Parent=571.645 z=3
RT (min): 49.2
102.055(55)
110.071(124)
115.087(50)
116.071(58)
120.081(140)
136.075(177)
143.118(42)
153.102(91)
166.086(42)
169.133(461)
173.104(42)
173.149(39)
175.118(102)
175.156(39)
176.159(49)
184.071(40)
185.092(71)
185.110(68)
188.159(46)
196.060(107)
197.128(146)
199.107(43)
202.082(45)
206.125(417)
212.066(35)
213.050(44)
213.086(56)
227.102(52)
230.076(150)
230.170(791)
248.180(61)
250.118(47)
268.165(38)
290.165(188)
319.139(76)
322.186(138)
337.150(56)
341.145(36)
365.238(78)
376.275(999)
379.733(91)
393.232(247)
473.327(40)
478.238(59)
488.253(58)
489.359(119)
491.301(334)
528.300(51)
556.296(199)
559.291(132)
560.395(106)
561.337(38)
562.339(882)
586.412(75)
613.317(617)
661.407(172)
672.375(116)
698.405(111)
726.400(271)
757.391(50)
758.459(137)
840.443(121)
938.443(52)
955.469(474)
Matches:
1. (tmt)-YYGINDPVADK(tmt) | confident, 99%
Elemental formula: C73[13C]8H123N15[15N]2O23
Monoisotopic mass: 1711.9187 Da
Bonds covered: 10 of 10
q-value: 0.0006
Observed mass: 1711.913 Da
Peak annotations: Imm-Y = 136.075, int. PV-28 = 169.133, int. DP-28 = 185.092, int. PV = 197.128, int. ND-28 = 202.082, int. DP = 213.086, int. ND = 230.076, cleaved tag = 230.170, int. PVA = 268.165, a1 = 365.238, y1 = 376.275, y5^2+ = 379.733, b1 = 393.232, y2 = 491.301, a2 = 528.300, b2 = 556.296, y3 = 562.339, b3 = 613.317, y4 = 661.407, a4 = 698.405, b4 = 726.400, y5 = 758.459, b5 = 840.443, b6-17 = 938.443, b6 = 955.469

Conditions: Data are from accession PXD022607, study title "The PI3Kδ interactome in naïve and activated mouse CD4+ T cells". Sample origin: Mus musculus. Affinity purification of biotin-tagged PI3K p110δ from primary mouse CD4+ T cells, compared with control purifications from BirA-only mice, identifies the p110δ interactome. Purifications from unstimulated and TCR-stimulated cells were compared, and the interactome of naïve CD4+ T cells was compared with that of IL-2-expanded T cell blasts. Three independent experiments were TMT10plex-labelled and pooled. Experimental condition: material: CD4+ T cell blasts; extract: streptavidin affinity purification; mixed: p110δ-AviTag vs control pull-down, unstimulated vs TCR-stimulated. Proteins were cut into peptides with trypsin. Instrument used: Q Exactive Plus. Fragmentation used: HCD.